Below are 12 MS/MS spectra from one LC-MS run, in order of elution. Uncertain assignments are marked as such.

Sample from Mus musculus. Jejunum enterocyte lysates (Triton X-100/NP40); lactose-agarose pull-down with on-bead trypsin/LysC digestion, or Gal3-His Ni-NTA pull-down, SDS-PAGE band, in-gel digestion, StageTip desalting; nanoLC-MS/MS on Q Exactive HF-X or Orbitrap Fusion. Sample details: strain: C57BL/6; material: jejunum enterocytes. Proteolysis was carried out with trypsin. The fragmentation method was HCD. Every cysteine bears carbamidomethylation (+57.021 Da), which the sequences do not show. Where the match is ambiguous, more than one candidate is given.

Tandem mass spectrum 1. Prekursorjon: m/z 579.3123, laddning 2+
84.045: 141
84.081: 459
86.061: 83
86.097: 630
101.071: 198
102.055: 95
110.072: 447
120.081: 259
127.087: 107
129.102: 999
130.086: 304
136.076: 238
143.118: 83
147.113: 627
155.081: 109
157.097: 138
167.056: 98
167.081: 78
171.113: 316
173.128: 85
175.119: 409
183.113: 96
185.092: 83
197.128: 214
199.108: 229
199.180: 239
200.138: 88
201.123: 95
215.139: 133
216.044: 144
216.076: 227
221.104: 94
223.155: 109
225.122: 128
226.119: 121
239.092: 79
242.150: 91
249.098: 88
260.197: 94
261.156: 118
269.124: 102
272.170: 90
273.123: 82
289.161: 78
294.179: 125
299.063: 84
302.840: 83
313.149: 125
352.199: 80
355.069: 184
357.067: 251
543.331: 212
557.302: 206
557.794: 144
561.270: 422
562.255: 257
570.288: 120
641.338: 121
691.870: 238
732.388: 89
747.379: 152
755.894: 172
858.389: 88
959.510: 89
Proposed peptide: [Delta:H(2)C(2)]-TANLDKEVNK (prob. 0.80); else another sequence or form (prob. 0.20)
Annotation: [(147.113, "y1"), (261.156, "y2"), (732.388, "y6"), (959.510, "y8"), (199.108, "b2"), (313.149, "b3"), (129.102, "y1-H2O"), (130.086, "y1-NH3"), (171.113, "a2"), (84.045, "imm E-H2O"), (84.081, "imm K-NH3"), (86.097, "imm L/I"), (102.055, "imm E")]

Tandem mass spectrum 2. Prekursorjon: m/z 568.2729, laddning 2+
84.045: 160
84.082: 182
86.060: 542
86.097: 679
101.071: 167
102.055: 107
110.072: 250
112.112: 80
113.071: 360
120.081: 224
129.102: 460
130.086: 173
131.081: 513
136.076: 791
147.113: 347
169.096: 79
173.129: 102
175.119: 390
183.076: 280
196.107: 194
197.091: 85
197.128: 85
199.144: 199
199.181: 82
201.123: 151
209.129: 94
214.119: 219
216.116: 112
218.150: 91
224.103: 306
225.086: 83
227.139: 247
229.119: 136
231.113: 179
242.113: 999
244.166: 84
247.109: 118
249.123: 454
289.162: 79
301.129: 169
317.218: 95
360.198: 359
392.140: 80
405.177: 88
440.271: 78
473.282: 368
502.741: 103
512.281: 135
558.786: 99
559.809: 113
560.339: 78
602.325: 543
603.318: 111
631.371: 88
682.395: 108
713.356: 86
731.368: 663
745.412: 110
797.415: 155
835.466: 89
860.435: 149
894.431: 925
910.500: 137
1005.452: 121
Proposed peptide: [Acetyl]-AQYEEIANR (prob. 0.85); else another sequence or form (prob. 0.15)
Elemental formula: C48H74N14O18; Calculated monoisotopic mass: 1134.5306 Da; Backbone bonds with an ion: 7 of 8; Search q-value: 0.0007; Source protein: Keratin, type II cytoskeletal 5 (KRT5, P13647)
Annotation: [(175.119, "y1"), (289.162, "y2"), (360.198, "y3"), (473.282, "y4"), (602.325, "y5"), (731.368, "y6"), (894.431, "y7"), (242.113, "b2"), (405.177, "b3"), (713.356, "y6-H2O"), (502.741, "y8-H2O^2"), (224.103, "b2-H2O"), (225.086, "b2-NH3"), (86.060, "a1"), (214.119, "a2"), (84.045, "imm E-H2O"), (86.097, "imm L/I"), (101.071, "imm Q"), (102.055, "imm E"), (136.076, "imm Y")]

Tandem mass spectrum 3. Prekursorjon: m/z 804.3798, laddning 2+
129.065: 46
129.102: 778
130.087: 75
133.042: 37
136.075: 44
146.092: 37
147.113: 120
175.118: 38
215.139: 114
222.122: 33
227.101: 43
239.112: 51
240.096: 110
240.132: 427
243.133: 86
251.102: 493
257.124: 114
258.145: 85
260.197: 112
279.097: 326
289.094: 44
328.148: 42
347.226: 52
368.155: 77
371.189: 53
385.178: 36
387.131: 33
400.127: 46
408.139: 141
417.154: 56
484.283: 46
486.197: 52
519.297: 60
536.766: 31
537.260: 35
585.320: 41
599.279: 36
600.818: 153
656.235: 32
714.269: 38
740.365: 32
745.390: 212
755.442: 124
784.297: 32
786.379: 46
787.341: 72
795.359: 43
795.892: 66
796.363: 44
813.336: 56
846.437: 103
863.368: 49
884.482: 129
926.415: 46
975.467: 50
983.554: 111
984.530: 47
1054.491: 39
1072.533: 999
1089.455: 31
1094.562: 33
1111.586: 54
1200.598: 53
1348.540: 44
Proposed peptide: DYEKPETPECVLK (prob. 0.90)
Elemental formula: C70H110N16O25S; Calculated monoisotopic mass: 1606.7549 Da; Backbone bonds with an ion: 8 of 12; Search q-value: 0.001
Annotation: [(147.113, "y1"), (260.197, "y2"), (519.297, "y4"), (745.390, "y6"), (846.437, "y7"), (1072.533, "y9"), (536.766, "y9^2"), (600.818, "y10^2"), (279.097, "b2"), (408.139, "b3"), (863.368, "b7"), (129.102, "y1-H2O"), (130.087, "y1-NH3"), (251.102, "a2"), (227.101, "int PE"), (240.132, "int EK-H2O"), (258.145, "int EK"), (328.148, "int PET"), (387.131, "int PEC"), (486.197, "int PECV"), (133.042, "imm C(cam)"), (136.075, "imm Y")]

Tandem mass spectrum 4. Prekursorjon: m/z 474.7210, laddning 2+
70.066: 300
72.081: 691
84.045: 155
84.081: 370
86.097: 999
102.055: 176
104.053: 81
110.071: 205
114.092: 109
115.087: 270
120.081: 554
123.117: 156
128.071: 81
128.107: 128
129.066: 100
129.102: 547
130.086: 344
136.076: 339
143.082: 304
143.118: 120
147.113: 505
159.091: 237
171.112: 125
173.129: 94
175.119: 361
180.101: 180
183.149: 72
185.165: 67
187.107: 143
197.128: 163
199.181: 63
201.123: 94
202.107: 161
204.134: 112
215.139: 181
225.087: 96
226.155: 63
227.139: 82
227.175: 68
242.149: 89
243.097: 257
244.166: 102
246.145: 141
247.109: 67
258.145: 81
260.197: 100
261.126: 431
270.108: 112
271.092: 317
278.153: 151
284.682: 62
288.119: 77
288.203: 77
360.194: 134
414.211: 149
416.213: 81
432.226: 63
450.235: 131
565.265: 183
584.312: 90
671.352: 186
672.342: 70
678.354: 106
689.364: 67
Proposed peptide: [Delta:H(2)C(2)]-EDIDTAMK (prob. 0.90)
Calculated monoisotopic mass: 947.4270 Da; Backbone bonds with an ion: 5 of 7; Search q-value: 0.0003; Source protein: Hydroxyacyl-coenzyme A dehydrogenase, mitochondrial (Hadh, Q61425)
Annotation: [(147.113, "y1"), (278.153, "y2"), (450.235, "y4"), (565.265, "y5"), (678.354, "y6"), (271.092, "b2"), (129.102, "y1-H2O"), (130.086, "y1-NH3"), (261.126, "y2-NH3"), (432.226, "y4-H2O"), (128.071, "a1"), (243.097, "a2"), (270.108, "int DTA-H2O"), (288.119, "int DTA"), (84.045, "imm E-H2O"), (84.081, "imm K-NH3"), (86.097, "imm L/I"), (102.055, "imm E"), (104.053, "imm M")]

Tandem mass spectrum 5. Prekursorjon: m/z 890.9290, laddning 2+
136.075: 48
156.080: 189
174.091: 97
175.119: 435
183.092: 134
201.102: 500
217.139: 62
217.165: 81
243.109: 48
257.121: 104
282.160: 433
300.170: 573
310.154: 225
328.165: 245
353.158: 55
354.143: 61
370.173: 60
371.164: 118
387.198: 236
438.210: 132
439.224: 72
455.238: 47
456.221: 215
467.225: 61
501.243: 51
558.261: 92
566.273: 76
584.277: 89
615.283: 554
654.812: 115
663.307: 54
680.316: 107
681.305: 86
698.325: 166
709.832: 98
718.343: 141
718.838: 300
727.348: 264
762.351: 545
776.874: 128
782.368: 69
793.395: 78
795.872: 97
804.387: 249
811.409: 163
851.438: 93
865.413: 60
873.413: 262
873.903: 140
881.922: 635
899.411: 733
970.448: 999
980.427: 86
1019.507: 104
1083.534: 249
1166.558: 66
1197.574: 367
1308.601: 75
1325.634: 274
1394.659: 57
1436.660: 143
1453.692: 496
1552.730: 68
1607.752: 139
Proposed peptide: [Acetyl]-WVQQNIAHFGGNPDR (prob. 0.50); else another sequence or form (prob. 0.50)
Annotation: [(175.119, "y1"), (387.198, "y3"), (501.243, "y4"), (558.261, "y5"), (615.283, "y6"), (762.351, "y7"), (899.411, "y8"), (970.448, "y9"), (1083.534, "y10"), (1197.574, "y11"), (1325.634, "y12"), (1453.692, "y13"), (727.348, "y13^2"), (328.165, "b2"), (456.221, "b3"), (584.277, "b4"), (698.325, "b5"), (811.409, "b6"), (1019.507, "b8"), (1394.659, "b12"), (370.173, "y3-NH3"), (1308.601, "y12-NH3"), (654.812, "y12-NH3^2"), (1436.660, "y13-NH3"), (718.343, "y13-H2O^2"), (718.838, "y13-NH3^2"), (310.154, "b2-H2O"), (438.210, "b3-H2O"), (566.273, "b4-H2O"), (680.316, "b5-H2O"), (681.305, "b5-NH3"), (793.395, "b6-H2O"), (865.413, "b7-NH3"), (201.102, "a1"), (300.170, "a2"), (881.922, "p-H2O^2"), (243.109, "int QN"), (371.164, "int QQN")]

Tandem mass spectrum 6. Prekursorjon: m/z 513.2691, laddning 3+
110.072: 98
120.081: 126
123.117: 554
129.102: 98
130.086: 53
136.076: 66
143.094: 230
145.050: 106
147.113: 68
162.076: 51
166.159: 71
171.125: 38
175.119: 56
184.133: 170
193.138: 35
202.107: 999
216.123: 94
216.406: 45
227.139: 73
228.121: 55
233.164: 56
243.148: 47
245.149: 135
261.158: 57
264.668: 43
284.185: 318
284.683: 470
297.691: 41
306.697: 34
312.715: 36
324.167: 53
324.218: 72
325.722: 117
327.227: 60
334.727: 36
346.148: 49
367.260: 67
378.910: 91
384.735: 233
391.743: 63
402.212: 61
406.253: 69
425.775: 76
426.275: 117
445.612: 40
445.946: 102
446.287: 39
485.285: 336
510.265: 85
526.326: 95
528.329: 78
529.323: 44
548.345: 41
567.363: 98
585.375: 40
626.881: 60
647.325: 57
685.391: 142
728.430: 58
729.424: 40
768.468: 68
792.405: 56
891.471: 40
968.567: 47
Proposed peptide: none found

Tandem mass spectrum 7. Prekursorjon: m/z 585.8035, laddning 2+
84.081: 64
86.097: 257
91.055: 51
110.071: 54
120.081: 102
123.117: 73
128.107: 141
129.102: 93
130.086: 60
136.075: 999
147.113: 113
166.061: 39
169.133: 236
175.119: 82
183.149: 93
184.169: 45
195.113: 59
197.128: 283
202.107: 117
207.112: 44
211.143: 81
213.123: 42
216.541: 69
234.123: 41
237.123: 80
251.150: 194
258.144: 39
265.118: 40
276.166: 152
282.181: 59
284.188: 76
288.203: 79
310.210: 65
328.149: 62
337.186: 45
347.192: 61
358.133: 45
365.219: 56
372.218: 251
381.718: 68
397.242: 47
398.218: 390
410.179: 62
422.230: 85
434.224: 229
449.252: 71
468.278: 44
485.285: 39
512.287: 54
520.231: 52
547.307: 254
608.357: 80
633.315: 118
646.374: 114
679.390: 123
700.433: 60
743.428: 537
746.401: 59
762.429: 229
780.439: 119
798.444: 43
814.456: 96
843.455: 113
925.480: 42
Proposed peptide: [Acetyl]-LGDPLLEDTR (prob. 0.65); else another sequence or form (prob. 0.35)
Annotation: [(175.119, "y1"), (276.166, "y2"), (520.231, "y4"), (633.315, "y5"), (746.401, "y6"), (843.455, "y7"), (422.230, "y7^2"), (213.123, "b2"), (328.149, "b3"), (195.113, "b2-H2O"), (128.107, "a1"), (86.097, "imm L/I")]

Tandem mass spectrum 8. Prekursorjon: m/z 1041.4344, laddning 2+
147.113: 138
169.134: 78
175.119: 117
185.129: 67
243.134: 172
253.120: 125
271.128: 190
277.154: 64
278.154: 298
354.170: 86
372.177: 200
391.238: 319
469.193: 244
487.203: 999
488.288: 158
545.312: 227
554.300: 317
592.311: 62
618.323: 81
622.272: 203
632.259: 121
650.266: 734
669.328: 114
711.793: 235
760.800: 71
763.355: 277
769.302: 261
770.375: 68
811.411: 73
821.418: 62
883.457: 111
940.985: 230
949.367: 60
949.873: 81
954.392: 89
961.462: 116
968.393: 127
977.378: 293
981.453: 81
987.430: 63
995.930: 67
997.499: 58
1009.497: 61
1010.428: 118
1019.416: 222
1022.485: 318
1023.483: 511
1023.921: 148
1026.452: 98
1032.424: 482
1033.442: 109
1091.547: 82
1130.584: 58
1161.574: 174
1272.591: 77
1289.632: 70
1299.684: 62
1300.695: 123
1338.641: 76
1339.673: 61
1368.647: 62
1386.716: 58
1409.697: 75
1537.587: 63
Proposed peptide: LATGSDDNCAAFFEGPPFK with a calcium ion in place of two protons (+37.947 Da); the site is not settled (prob. 0.40); else another sequence or form (prob. 0.60)
Annotation: [(147.113, "y1"), (391.238, "y3"), (488.288, "y4"), (545.312, "y5"), (821.418, "y7"), (769.302, "y13^2"), (949.367, "y17^2"), (185.129, "b2"), (1537.587, "b14"), (277.154, "y2-NH3"), (1022.485, "y9-NH3"), (760.800, "y13-NH3^2"), (1032.424, "p-H2O^2"), (949.873, "y17^2 M+1")]

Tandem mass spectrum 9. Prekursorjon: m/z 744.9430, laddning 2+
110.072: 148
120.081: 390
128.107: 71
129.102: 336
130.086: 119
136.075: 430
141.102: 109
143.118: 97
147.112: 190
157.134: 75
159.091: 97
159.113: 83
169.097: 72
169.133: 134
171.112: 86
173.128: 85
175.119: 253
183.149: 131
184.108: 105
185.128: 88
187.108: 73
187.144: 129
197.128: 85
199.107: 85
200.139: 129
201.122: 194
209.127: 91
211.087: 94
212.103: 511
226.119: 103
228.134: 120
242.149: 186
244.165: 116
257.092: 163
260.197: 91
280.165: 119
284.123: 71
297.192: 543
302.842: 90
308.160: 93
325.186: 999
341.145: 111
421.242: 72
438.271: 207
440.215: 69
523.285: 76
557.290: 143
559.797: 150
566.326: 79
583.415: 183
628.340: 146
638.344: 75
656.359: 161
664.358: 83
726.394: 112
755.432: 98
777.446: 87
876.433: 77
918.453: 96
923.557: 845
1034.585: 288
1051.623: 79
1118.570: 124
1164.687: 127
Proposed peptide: [Delta:H(2)C(2)]-QGLLQPENPLLLK (prob. 0.90)
Calculated monoisotopic mass: 1487.8712 Da; Backbone bonds with an ion: 7 of 12; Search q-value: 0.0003; Source protein: Cytochrome P450 3A13 (Cyp3a13, Q64464)
Annotation: [(147.112, "y1"), (260.197, "y2"), (583.415, "y5"), (923.557, "y8"), (1051.623, "y9"), (1164.687, "y10"), (212.103, "b2"), (325.186, "b3"), (438.271, "b4"), (566.326, "b5"), (129.102, "y1-H2O"), (130.086, "y1-NH3"), (1034.585, "y9-NH3"), (308.160, "b3-NH3"), (421.242, "b4-NH3"), (184.108, "a2"), (297.192, "a3"), (143.118, "int GL-CO"), (171.112, "int GL"), (226.119, "int QP"), (242.149, "int LQ"), (341.145, "int PEN")]

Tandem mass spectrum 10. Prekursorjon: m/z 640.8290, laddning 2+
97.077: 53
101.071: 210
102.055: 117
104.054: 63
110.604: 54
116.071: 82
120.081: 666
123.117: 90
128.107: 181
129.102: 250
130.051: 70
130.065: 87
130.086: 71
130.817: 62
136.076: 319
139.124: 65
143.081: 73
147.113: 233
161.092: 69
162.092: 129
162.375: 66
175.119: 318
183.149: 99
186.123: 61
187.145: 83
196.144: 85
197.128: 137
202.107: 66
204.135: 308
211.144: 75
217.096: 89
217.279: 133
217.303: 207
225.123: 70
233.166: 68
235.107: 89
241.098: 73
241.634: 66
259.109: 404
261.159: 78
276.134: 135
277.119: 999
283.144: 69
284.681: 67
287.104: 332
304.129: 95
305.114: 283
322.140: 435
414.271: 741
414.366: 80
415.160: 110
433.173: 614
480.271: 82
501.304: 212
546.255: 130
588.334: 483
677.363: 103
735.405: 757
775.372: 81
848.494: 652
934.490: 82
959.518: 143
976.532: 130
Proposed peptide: [Acetyl]-DFQLFSSPLGK (prob. 0.75); else another sequence or form (prob. 0.25)
Annotation: [(147.113, "y1"), (204.135, "y2"), (414.271, "y4"), (501.304, "y5"), (588.334, "y6"), (735.405, "y7"), (848.494, "y8"), (305.114, "b2"), (433.173, "b3"), (546.255, "b4"), (129.102, "y1-H2O"), (130.086, "y1-NH3"), (186.123, "y2-H2O"), (959.518, "y9-NH3"), (287.104, "b2-H2O"), (415.160, "b3-H2O"), (130.051, "a1"), (277.119, "a2"), (183.149, "int PL-CO"), (211.144, "int PL"), (217.096, "int FS-H2O"), (233.166, "int LF-CO"), (235.107, "int FS"), (261.159, "int LF"), (276.134, "int FQ"), (304.129, "int FSS-H2O"), (322.140, "int FSS"), (101.071, "imm Q"), (120.081, "imm F")]

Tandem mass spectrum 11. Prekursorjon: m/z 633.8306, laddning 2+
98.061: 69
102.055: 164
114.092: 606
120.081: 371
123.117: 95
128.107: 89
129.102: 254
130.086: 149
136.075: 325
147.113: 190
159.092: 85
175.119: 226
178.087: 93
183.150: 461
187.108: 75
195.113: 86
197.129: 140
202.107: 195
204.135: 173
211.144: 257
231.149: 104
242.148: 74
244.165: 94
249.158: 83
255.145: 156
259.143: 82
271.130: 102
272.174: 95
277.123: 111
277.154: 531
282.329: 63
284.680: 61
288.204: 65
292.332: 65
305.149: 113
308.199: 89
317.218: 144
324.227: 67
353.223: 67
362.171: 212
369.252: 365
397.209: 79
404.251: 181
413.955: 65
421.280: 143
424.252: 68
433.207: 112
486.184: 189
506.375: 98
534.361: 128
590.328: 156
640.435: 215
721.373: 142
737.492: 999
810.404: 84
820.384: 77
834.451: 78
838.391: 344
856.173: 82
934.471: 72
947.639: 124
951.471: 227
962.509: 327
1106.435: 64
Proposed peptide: [Acetyl]-VYGALMWSLGK (prob. 0.85); else another sequence or form (prob. 0.15)
Elemental formula: C60H91N13O15S; Calculated monoisotopic mass: 1265.6478 Da; Backbone bonds with an ion: 9 of 10; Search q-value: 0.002
Annotation: [(147.113, "y1"), (204.135, "y2"), (317.218, "y3"), (404.251, "y4"), (590.328, "y5"), (721.373, "y6"), (834.451, "y7"), (962.509, "y9"), (305.149, "b2"), (362.171, "b3"), (433.207, "b4"), (129.102, "y1-H2O"), (130.086, "y1-NH3"), (187.108, "y2-NH3"), (114.092, "a1"), (277.154, "a2"), (242.148, "int GAL"), (136.075, "imm Y"), (159.092, "imm W")]

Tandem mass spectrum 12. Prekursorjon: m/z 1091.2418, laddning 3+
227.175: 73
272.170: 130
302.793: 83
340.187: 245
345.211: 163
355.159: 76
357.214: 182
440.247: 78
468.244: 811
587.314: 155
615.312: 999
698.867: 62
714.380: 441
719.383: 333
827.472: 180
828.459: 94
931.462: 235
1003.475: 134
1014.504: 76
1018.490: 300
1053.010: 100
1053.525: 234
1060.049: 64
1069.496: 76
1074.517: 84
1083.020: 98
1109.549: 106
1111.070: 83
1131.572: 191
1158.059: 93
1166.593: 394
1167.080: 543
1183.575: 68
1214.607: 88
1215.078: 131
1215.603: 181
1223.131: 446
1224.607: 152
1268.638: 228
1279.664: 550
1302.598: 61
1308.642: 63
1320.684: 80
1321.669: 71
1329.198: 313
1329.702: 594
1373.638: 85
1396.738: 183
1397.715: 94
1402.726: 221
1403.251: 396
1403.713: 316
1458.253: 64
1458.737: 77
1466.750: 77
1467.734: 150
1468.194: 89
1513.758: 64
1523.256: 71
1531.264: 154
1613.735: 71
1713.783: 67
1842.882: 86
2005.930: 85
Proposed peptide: [Delta:H(2)C(2)]-LAEQFVLLNLVYETTDKHLSPDGQYVPR (prob. 0.90)
Calculated monoisotopic mass: 3270.6925 Da; Backbone bonds with an ion: 18 of 27; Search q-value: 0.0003; Source protein: Anterior gradient protein 2 homolog (Agr2, O88312)
Annotation: [(272.170, "y2"), (719.383, "y6"), (931.462, "y8"), (1018.490, "y9"), (1131.572, "y10"), (1268.638, "y11"), (1396.738, "y12"), (698.867, "y12^2"), (1842.882, "y16"), (2005.930, "y17"), (1003.475, "y17^2"), (1053.010, "y18^2"), (1109.549, "y19^2"), (1166.593, "y20^2"), (1223.131, "y21^2"), (1279.664, "y22^2"), (1329.198, "y23^2"), (1402.726, "y24^2"), (1466.750, "y25^2"), (1531.264, "y26^2"), (340.187, "b3"), (468.244, "b4"), (615.312, "b5"), (714.380, "b6"), (827.472, "b7"), (1158.059, "y20-NH3^2"), (1214.607, "y21-NH3^2"), (1320.684, "y23-NH3^2"), (1458.253, "y25-NH3^2"), (440.247, "a4"), (587.314, "a5"), (227.175, "int LL"), (1329.702, "y23^2 M+1")]